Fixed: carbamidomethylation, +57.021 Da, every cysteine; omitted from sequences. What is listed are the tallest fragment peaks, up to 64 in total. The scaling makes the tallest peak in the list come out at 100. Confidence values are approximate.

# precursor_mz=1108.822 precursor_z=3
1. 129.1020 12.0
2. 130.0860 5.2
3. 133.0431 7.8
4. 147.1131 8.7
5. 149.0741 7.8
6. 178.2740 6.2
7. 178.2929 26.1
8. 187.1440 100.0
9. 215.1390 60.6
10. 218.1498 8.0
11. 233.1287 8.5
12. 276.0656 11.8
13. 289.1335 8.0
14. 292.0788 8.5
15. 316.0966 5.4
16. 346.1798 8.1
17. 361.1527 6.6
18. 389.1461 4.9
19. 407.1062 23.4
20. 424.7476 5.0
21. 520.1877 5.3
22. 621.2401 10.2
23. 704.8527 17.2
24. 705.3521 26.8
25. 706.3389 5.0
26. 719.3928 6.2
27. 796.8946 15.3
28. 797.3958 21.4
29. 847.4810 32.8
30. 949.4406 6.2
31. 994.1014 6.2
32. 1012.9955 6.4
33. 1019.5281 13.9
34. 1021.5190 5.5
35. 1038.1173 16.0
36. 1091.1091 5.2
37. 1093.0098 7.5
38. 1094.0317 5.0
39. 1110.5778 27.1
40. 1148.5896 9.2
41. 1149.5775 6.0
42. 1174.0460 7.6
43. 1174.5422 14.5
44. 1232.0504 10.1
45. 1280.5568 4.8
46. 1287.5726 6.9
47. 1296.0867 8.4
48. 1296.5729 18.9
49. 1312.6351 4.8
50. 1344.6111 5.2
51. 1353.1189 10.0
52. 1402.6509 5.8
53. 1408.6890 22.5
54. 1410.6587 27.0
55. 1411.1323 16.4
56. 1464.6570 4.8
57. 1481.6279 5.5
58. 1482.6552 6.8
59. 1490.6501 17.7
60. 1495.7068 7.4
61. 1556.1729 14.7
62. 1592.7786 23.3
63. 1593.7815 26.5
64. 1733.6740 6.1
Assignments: y1 at 147.1131 | y2 at 218.1498 | y7 at 847.4810 | y9 at 1019.5281 | y10 at 1148.5896 | y12 at 1408.6890 | y12++ at 704.8527 | y13 at 1495.7068 | y14 at 1592.7786 | y14++ at 796.8946 | y20++ at 1174.0460 | y22++ at 1296.0867 | b2 at 215.1390 | b3 at 346.1798 | b5 at 621.2401 | y1-H2O at 129.1020 | y1-NH3 at 130.0860 | y22-NH3++ at 1287.5726 | y25-NH3++ at 1481.6279 | a2 at 187.1440 | internal CD at 276.0656 | internal CK at 289.1335 | internal MC at 292.0788 | internal MCD at 407.1062 | internal LMCD at 520.1877 | immonium C(cam) at 133.0431 | y12++ 13C at 705.3521 | y14++ 13C at 797.3958 | y20++ 13C at 1174.5422 | y14 13C at 1593.7815
Best hit: TLMCDIEDYCKSSEPSPYEGDTRVCLAK 90%
Mods: only the fixed ones
Elemental formula: C138H218N36O51S4
Taxon: Mus musculus
Stretches of unproven order: T1-L2, C4-D5, E7-D8, Y9-E14, P17-Y18, G20-D21, T22-L26

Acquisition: Sample: Mus musculus. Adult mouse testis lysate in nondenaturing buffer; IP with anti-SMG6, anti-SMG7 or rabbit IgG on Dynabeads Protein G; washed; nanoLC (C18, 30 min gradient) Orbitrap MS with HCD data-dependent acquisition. Digested with trypsin. Spectra from LTQ Orbitrap Elite, fragmentation method HCD.